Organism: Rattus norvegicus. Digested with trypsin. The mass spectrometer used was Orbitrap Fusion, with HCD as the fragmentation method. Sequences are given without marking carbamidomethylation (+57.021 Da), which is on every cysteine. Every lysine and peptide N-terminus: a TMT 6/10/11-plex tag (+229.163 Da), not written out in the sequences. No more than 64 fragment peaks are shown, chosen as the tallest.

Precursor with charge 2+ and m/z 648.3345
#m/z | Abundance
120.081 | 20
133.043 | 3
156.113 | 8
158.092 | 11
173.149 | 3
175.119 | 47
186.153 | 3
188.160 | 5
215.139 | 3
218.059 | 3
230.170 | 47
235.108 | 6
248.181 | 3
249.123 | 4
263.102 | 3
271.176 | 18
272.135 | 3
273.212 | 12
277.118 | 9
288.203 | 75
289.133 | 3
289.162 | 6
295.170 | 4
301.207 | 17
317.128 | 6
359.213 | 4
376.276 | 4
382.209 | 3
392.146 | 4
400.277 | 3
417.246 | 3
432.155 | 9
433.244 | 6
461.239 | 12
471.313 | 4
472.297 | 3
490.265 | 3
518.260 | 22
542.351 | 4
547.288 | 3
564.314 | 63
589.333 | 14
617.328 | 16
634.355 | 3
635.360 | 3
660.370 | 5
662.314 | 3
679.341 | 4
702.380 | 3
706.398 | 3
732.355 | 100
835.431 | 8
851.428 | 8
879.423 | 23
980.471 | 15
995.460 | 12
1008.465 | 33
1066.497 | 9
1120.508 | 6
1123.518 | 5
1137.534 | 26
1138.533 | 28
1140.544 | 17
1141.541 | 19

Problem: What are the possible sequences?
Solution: ACGVDFEIR
Confidence in the match: very strong, 99%

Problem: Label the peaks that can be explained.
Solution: 175.119: y1 | 288.203: y2 | 417.246: y3 | 564.314: y4 | 679.341: y5 | 835.431: y7 | 995.460: y8 | 301.207: b1 | 461.239: b2 | 518.260: b3 | 617.328: b4 | 732.355: b5 | 879.423: b6 | 1008.465: b7 | 158.092: y1-NH3 | 271.176: y2-NH3 | 547.288: y4-NH3 | 662.314: y5-NH3 | 273.212: a1 | 433.244: a2 | 490.265: a3 | 589.333: a4 | 851.428: a6 | 980.471: a7 | 218.059: int. CG | 235.108: int. DF-CO | 249.123: int. FE-CO | 263.102: int. DF | 277.118: int. FE | 317.128: int. CGV | 392.146: int. DFE | 432.155: int. CGVD | 120.081: imm(F) | 133.043: imm(C(cam)) | 230.170: tag ion

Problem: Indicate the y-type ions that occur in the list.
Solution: y1, y2, y3, y4, y5, y7 and y8.

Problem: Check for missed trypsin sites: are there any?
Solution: No missed cleavages.

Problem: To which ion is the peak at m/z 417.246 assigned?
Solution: Identity of m/z 417.246: y3 - the last 3 residues (EIR), charge 1+.